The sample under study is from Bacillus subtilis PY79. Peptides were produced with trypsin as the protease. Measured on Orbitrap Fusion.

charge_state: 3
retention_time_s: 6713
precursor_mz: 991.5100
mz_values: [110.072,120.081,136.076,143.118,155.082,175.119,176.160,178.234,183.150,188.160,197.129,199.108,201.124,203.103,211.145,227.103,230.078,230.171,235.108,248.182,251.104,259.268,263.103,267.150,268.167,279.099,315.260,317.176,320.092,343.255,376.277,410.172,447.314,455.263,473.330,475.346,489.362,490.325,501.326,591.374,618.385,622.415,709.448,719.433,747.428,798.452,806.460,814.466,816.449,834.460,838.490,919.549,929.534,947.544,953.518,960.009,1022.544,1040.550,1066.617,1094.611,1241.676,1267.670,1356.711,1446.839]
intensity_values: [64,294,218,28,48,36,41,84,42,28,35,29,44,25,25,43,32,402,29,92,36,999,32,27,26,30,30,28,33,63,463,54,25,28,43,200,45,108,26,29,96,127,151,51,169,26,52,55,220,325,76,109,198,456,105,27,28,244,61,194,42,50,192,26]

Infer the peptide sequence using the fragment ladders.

The precursor ion at m/z 991.5100 carries charge 3+, so its neutral mass is 2971.508 Da.

y-ion series, C-terminus onward, starting at 19.018 (water plus a proton):
y1 376.277: +357.259 = K(+229.16)
y2 475.346: +99.069 = V
y3 622.415: +147.069 = F
y4 709.448: +87.033 = S
y5 838.490: +129.042 = E
y6 953.518: +115.028 = D
y7 1040.550: +87.032 = S
y? 1267.670: +227.120 = a gap that may be A + R, or L/I + N, or Q + V (this step gives no order)
Difference between MH+ and the last y ion: 1704.85 = a gap, not read here

The b-ion series, read from the N-terminus, with a start of 1.007 (one proton):
b1 343.255: +342.248 = L/I with the terminal +229.16
b2 490.325: +147.070 = F
b3 618.385: +128.060 = Q
b4 747.428: +129.043 = E
b5 834.460: +87.032 = S
b6 947.544: +113.084 = L/I
b7 1094.611: +147.067 = F
b8 1241.676: +147.065 = F
b9 1356.711: +115.035 = D

From b 1356.711, y 1267.670 and the neutral mass: 349.14 = a gap that may be W + Y (this step gives no order)

Partial sequence: (tmt)-LFQESLFFD(349.14 Da)(227.120 Da)SDESFVK(tmt). Any L could be I.

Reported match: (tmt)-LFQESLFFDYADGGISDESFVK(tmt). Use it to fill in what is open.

Gap 349.14 -> YAD (349.127)
Gap 227.120 -> GGI (227.127)
The peptide's calculated mass is 2971.490 Da.

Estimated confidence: 90%
Fragment assignments: 120.081 imm. F; 136.076 imm. Y; 201.124 internal-SL; 230.078 internal-DGG; 230.171 intact tag; 235.108 internal-YA; 251.104 internal-DY-CO; 263.103 internal-FD; 279.099 internal-DY; 315.260 a1; 343.255 b1; 376.277 y1; 410.172 internal-FFD; 475.346 y2; 490.325 b2; 618.385 b3; 622.415 y3; 709.448 y4; 719.433 a4; 747.428 b4; 806.460 a5; 816.449 b5-H2O; 834.460 b5; 838.490 y5; 919.549 a6; 929.534 b6-H2O; 947.544 b6; 953.518 y6; 1022.544 y7-H2O; 1040.550 y7; 1066.617 a7; 1094.611 b7; 1241.676 b8; 1267.670 y10; 1356.711 b9